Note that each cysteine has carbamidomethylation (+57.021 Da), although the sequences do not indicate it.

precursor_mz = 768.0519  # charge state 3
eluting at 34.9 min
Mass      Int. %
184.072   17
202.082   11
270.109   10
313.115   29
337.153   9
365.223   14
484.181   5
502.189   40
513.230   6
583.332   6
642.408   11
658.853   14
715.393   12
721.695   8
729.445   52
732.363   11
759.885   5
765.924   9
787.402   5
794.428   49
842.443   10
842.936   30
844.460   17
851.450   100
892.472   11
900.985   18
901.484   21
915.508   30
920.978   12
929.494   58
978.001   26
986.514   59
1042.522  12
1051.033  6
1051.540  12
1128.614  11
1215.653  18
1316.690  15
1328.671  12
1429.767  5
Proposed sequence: [+43.0058]-GTENGVNGTLTSNVADSPRNKK
Match probability: 99%
Mods: carbamylation on the N-terminus; Calculated mass: 2301.1309 Da; Precursor mass error: +1.3 ppm; Explained intensity: 91%; Protein match: Translocating chain-associated membrane protein 1 (TRAM1, Q15629); Location: 349-370; Order not fixed by the main ion series: G1-T2, N13-V14, P18-K22
Annotation: 184.07 -> b2-H2O, 202.08 -> b2, 313.12 -> b3-H2O, 365.22 -> y6++, 484.18 -> b5-H2O, 502.19 -> b5, 642.41 -> y5, 658.85 -> y12++, 715.39 -> y13++, 729.45 -> y6, 765.92 -> y14++, 794.43 -> y15++, 842.44 -> y16-H2O++, 842.94 -> y16-NH3++, 844.46 -> y7, 851.45 -> y16++, 892.47 -> y17-NH3++, 900.99 -> y17++, 901.48 -> y17++ isotope, 915.51 -> y8, 920.98 -> y18-NH3++, 929.49 -> y18++, 978.00 -> y19-NH3++, 986.51 -> y19++, 1042.52 -> y20-NH3++, 1051.03 -> y20++, 1051.54 -> y20++ isotope, 1128.61 -> y10, 1215.65 -> y11, 1316.69 -> y12, 1429.77 -> y13

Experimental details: The sample was prepared from Homo sapiens. The protease here was trypsin. Fragmentation method: HCD.